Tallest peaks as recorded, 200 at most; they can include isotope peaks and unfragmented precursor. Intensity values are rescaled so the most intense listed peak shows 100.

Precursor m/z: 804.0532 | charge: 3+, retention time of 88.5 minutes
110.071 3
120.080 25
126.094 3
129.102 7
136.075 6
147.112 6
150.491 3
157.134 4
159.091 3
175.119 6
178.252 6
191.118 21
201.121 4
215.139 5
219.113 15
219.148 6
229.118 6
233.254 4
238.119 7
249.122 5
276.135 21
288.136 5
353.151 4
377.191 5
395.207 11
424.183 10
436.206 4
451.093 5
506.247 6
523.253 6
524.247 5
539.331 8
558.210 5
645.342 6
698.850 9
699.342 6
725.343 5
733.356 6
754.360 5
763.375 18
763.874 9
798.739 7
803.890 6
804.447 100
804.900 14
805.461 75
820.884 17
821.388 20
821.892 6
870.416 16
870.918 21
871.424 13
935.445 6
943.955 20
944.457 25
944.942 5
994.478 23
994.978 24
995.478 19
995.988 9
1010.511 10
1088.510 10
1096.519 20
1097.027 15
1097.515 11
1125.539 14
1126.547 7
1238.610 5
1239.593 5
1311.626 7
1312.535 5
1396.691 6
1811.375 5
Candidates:
* FAGFTFVDESAIDEHVNNNRK (0.99)
Chemical formula: C106H156N30O35; Calculated monoisotopic mass: 2409.1349 Da; Bond coverage: 13 of 20; Observed mass: 2409.138 Da; Residues the ladder does not order: F1-A2, S10-A11, E14-V16, N17-R20
Peak labels: 110.071 Imm-H | 120.080 Imm-F | 129.102 y1-H2O | 147.112 y1 | 191.118 a2 | 201.121 int. ID-CO | 219.113 b2 | 229.118 int. ID | 249.122 int. FT | 276.135 b3 | 524.247 b5 | 645.342 y5 | 698.850 y12++ | 754.360 y13-H2O++ | 763.375 y13++ | 763.874 y13++ iso1 | 820.884 y14++ | 821.388 y14++ iso1 | 821.892 y14++ iso2 | 870.416 y15++ | 870.918 y15++ iso1 | 871.424 y15++ iso2 | 935.445 y16-NH3++ | 943.955 y16++ | 944.457 y16++ iso1 | 994.478 y17++ | 994.978 y17++ iso1 | 995.478 y17++ iso2 | 995.988 y17++ iso3 | 1010.511 y8 | 1096.519 y19++ | 1097.027 y19++ iso1 | 1125.539 y9 | 1126.547 y9 iso1 | 1238.610 y10 | 1396.691 y12

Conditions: The sample: organism: Saccharomyces cerevisiae. The proteins had been digested by trypsin. Dissociation method: HCD.